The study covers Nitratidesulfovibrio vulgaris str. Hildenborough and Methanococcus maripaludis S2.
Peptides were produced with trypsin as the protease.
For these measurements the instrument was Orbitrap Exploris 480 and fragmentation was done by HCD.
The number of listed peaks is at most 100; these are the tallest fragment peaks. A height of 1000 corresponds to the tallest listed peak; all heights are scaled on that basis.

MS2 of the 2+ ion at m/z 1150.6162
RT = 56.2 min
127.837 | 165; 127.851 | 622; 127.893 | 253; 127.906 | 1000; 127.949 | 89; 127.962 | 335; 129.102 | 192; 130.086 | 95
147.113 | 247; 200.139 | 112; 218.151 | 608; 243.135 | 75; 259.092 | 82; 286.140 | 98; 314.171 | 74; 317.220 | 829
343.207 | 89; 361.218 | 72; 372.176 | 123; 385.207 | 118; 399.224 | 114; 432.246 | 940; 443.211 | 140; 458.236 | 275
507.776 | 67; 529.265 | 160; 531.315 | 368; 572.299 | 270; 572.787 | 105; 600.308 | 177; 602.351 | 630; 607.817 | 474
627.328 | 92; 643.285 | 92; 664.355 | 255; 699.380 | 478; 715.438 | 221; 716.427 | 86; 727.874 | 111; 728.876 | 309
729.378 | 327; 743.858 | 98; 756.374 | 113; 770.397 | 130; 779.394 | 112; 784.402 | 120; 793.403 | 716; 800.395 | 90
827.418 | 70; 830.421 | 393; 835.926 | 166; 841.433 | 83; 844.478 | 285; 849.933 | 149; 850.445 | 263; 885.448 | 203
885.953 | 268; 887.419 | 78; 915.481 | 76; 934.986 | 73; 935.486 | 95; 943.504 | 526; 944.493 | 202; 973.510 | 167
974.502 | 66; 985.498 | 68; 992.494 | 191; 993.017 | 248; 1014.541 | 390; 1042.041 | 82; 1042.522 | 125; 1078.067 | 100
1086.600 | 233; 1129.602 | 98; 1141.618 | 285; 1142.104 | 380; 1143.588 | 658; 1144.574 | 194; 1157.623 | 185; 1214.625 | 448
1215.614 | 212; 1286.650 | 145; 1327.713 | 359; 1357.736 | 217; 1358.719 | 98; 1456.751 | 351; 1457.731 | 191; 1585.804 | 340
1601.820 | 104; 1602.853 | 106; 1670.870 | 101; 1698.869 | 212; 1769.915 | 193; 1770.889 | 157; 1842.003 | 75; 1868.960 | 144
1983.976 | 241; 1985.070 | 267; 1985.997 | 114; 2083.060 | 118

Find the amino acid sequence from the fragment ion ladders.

The uncharged mass of the precursor at m/z 1150.6162 (2+) is 2299.218 Da.

With water plus a proton (19.018) as the starting point, the y ladder from the C-terminus reads:
y1 147.113: +128.095 = K
y2 218.151: +71.038 = A
y3 317.220: +99.069 = V
y4 432.246: +115.026 = D
y5 531.315: +99.069 = V
y6 602.351: +71.036 = A
y7 715.438: +113.087 = L/I
y8 844.478: +129.040 = E
y9 973.510: +129.032 = E
y10 1086.600: +113.090 = L/I
y11 1157.623: +71.023 = A
y? 1601.820: +444.197 = unidentified residues
Spacing between the final y ion and MH+: 698.41 = unidentified residues

b series read N-terminus first; origin at a proton (1.007):
b? 343.207: +342.200 = a gap, perhaps R + W
b? 458.236: +115.029 = D
b? 529.265: +71.029 = A
b? 600.308: +71.043 = A
b? 699.380: +99.072 = V
b? 830.421: +131.041 = M
b? 943.504: +113.083 = L/I
b? 1014.541: +71.037 = A
b? 1143.588: +129.047 = E
b? 1214.625: +71.037 = A
b? 1327.713: +113.088 = L/I
b? 1456.751: +129.038 = E
b? 1585.804: +129.053 = E
b? 1698.869: +113.065 = L/I
b? 1769.915: +71.046 = A
b? 2083.060: +313.145 = unidentified residues
Delta mass, final b ion to full peptide (MH+ minus water): 199.15 = unidentified residues

Putting the steps together: <gap 342.200>DAAVMLAEALEELAVDVAK. This is not a full sequence. L = Leu or Ile.

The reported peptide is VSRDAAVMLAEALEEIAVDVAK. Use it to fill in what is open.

Gap 342.200 -> VSR (342.202)
Calculated mass 2299.209 Da; observed 2299.218 Da.

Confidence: very strong
Peaks accounted for:
* 129.102 = y1-H2O
* 130.086 = y1-NH3
* 147.113 = y1
* 200.139 = y2-H2O
* 218.151 = y2
* 243.135 = LE internal
* 259.092 = EE internal
* 286.140 = AVD internal
* 314.171 = LAE internal
* 317.220 = y3
* 343.207 = b3
* 372.176 = LEE internal
* 385.207 = LAEA internal
* 399.224 = IAVD internal
* 432.246 = y4
* 443.211 = EALE internal
* 458.236 = b4
* 529.265 = b5
* 531.315 = y5
* 572.299 = b11 2+
* 600.308 = b6
* 602.351 = y6
* 607.817 = b12 2+
* 664.355 = b13 2+
* 699.380 = b7
* 715.438 = y7
* 728.876 = b14 2+
* 729.378 = b14 2+ isotope
* 784.402 = b15-H2O 2+
* 793.403 = b15 2+
* 830.421 = b8
* 841.433 = b16-NH3 2+
* 844.478 = y8
* 849.933 = b16 2+
* 885.448 = b17 2+
* 885.953 = b17 2+ isotope
* 934.986 = b18 2+
* 935.486 = b18 2+ isotope
* 943.504 = b9
* 973.510 = y9
* 992.494 = b19 2+
* 1014.541 = b10
* 1042.041 = b20 2+
* 1086.600 = y10
* 1141.618 = parent-H2O 2+
* 1142.104 = parent-NH3 2+
* 1143.588 = b11
* 1157.623 = y11
* 1214.625 = b12
* 1327.713 = b13
* 1357.736 = y13
* 1456.751 = b14
* 1585.804 = b15
* 1601.820 = y15
* 1670.870 = a16
* 1698.869 = b16
* 1769.915 = b17
* 1868.960 = b18
* 1983.976 = b19
* 2083.060 = b20